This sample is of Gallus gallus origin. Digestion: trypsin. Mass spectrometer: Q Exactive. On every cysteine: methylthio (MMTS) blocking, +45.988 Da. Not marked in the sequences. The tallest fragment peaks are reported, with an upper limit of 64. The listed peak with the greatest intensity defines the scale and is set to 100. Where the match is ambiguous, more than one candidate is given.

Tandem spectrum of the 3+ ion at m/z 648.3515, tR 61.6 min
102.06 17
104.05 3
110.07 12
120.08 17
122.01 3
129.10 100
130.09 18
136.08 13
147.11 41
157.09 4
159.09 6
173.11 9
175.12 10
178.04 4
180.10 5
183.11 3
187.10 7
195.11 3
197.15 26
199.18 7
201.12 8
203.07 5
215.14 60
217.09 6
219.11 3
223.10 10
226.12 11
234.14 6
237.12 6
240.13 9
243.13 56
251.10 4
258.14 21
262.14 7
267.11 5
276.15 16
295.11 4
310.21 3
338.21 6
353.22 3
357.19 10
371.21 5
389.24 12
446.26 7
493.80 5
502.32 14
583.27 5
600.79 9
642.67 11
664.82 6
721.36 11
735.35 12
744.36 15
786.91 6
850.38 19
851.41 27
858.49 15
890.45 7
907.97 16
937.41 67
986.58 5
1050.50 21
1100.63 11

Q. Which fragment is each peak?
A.
147.11,y1 +K
276.15,y2 +E
389.24,y3 +L
502.32,y4 +L
858.49,y7 +DQI
986.58,y8 +K
493.80,y8^2+
1100.63,y9 +N
786.91,y13^2+
907.97,y15^2+ +IE
600.79,b10^2+
664.82,b11^2+ +Q
721.36,b12^2+ +I
129.10,y1-H2O
130.09,y1-NH3
258.14,y2-H2O
353.22,b3-H2O
890.45,b15-NH3^2+
642.67,prec-NH3^3+

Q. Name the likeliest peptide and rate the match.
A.
  KIEDEEVNKDQILLEK | 99%

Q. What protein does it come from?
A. Septin (SEPTIN2, A0A8V1A0E1), residues 310 to 325.

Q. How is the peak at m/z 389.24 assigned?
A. Ion: y3. m/z: 389.24. Corresponds to the last 3 residues (LEK), charge 1+.